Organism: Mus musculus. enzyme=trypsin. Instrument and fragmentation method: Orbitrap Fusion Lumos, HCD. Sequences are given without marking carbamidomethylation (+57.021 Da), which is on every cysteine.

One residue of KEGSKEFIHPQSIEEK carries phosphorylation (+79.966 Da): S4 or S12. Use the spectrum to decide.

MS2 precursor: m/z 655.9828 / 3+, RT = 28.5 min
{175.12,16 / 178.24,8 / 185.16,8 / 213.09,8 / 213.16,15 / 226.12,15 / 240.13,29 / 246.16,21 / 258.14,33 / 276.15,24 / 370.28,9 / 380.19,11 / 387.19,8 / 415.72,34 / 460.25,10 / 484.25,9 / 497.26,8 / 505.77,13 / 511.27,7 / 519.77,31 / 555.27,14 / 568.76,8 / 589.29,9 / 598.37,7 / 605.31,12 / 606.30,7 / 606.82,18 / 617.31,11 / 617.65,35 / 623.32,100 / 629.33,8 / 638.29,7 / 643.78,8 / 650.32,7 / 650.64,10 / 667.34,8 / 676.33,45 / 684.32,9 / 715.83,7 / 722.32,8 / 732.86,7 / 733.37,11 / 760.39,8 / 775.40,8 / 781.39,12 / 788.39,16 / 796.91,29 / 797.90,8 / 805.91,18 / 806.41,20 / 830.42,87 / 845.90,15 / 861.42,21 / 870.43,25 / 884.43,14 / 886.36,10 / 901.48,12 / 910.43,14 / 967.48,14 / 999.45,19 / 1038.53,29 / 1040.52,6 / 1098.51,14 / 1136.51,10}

y7++ at 415.72, y7 at 830.42 and b8 at 999.45 can be matched with the modification on S4, but not with it on S12. Site = S4; peptide = KEGS(+79.97)KEFIHPQSIEEK.

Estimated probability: 0.99
Fragment matches: 226.12 internal PQ, 240.13 b2-H2O, 258.14 b2, 276.15 y2, 387.19 y3-H2O, 415.72 y7++, 484.25 y8++, 519.77 b9-H3PO4++, 555.27 internal PQSIE, 568.76 b9++, 605.31 y5, 623.32 prec-H3PO4+++, 684.32 internal PQSIEE, 715.83 b12-H2O++, 733.37 y6, 788.39 b7-H3PO4, 796.91 b14-H3PO4++, 805.91 y14-H3PO4++, 806.41 y14-H3PO4++ isotope, 830.42 y7, 845.90 b14++, 861.42 b15-H3PO4++, 870.43 y15-H3PO4++, 886.36 b7, 901.48 b8-H3PO4, 967.48 y8, 999.45 b8, 1038.53 b9-H3PO4, 1136.51 b9